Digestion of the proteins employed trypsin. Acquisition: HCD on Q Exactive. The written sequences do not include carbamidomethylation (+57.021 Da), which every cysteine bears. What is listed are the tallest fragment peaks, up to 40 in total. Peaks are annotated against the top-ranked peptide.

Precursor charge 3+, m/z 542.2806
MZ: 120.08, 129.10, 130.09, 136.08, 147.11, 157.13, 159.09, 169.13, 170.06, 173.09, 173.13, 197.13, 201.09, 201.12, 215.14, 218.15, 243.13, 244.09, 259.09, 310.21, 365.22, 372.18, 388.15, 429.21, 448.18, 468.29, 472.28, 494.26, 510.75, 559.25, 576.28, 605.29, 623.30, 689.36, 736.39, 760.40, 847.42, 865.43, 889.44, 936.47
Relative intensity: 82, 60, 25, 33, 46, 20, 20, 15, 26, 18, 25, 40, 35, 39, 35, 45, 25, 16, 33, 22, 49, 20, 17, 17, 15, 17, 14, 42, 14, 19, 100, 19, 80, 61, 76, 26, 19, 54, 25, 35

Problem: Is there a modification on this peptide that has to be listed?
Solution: No, none to report.

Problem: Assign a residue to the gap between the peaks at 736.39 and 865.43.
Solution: That is a gap of 129.04, so it matches glutamate (E) (residue mass 129.04).

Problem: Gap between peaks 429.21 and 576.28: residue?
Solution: Difference 147.07, in line with phenylalanine (F) (residue mass 147.07).

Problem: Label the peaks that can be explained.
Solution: y1 (147.11) | y2 (218.15) | y3 (365.22) | y4 (494.26) | y5 (623.30) | y6 (736.39) | y7 (865.43) | y8 (936.47) | b4 (429.21) | b5 (576.28) | b6 (689.36) | b7 (760.40) | b8 (889.44) | y1-H2O (129.10) | y1-NH3 (130.09) | y2-NH3 (201.12) | y5-H2O (605.29) | y7-H2O (847.42) | b5-NH3 (559.25) | int AE-CO (173.09) | int AE (201.09) | int EL-CO (215.14) | int EL (243.13) | int NE (244.09) | int EE (259.09) | int ELE (372.18) | int NEGF (448.18) | immonium F (120.08)

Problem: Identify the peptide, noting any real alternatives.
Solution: KNEGFLAELEEFAK - confident

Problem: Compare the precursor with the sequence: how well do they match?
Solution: Calculated m/z: 542.2788; error: +3.4 ppm.

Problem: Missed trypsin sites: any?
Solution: n = 1; after K1.

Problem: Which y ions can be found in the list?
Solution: y1, y2, y3, y4, y5, y6, y7 and y8.